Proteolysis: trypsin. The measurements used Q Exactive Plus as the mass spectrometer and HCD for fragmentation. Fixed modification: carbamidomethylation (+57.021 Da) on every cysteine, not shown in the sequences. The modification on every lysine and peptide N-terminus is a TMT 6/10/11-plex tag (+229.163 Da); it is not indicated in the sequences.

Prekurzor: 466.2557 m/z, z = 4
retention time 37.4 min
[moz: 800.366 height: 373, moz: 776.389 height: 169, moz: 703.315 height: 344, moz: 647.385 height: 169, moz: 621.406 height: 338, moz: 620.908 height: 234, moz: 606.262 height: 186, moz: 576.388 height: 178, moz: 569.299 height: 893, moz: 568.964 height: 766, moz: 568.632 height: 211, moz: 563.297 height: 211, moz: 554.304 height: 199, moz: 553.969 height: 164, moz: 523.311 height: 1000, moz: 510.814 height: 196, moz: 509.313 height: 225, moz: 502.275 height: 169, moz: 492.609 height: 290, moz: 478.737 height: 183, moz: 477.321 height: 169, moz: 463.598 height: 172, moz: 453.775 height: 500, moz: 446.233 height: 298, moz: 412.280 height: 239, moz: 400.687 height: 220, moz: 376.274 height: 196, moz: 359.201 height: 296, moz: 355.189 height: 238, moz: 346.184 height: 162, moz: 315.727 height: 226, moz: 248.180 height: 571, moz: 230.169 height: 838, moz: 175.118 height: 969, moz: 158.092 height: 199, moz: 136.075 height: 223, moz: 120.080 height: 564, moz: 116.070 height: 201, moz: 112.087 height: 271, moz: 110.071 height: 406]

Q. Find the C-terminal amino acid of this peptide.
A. Residue: arginine (R).

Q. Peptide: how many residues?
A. Peptide length = 12 residues.

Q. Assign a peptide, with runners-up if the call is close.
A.
1. FKGDRPPCSPSR | 0.99

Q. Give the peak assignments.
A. {"523.311": "b(5)-NH3^2", "175.118": "y(1)", "230.169": "whole tag", "120.080": "imm(F)", "453.775": "b(4)^2", "800.366": "y(7)", "703.315": "y(6)", "446.233": "y(4)", "359.201": "y(3)", "112.087": "imm(R-NH3)", "400.687": "y(7)^2", "563.297": "b(11)^3", "158.092": "y(1)-NH3", "606.262": "y(5)", "478.737": "y(8)^2"}